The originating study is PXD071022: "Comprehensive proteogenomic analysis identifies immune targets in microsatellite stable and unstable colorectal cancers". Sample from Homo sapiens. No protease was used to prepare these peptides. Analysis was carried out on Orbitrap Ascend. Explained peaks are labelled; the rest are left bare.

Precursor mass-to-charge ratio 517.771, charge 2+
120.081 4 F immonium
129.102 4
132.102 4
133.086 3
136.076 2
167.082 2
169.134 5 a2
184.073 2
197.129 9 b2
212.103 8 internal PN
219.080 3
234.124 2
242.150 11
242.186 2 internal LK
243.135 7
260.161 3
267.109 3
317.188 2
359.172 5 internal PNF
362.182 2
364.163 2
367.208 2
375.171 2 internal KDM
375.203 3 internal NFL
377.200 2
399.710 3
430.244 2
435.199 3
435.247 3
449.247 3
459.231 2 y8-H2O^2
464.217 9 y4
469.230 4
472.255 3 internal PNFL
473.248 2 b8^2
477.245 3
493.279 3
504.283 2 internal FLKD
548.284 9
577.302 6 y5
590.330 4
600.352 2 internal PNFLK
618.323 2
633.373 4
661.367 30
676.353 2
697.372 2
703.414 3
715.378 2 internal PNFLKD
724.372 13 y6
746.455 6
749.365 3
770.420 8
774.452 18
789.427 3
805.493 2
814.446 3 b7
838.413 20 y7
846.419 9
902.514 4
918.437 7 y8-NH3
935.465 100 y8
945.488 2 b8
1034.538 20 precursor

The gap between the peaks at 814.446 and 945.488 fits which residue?
The peaks are 131.042 apart, matching methionine (M) with residue mass 131.040.

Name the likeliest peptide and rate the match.
VPNFLKDMA
Reliability: 99%

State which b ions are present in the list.
b2, b7 and b8.

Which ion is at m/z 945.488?
mz=945.488; ion=b8; description=the first 8 residues (VPNFLKDM), charge 1+

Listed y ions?
y4, y5, y6, y7 and y8.

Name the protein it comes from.
Phosphatidylcholine transfer protein (PCTP, Q9UKL6), residues 196 to 204.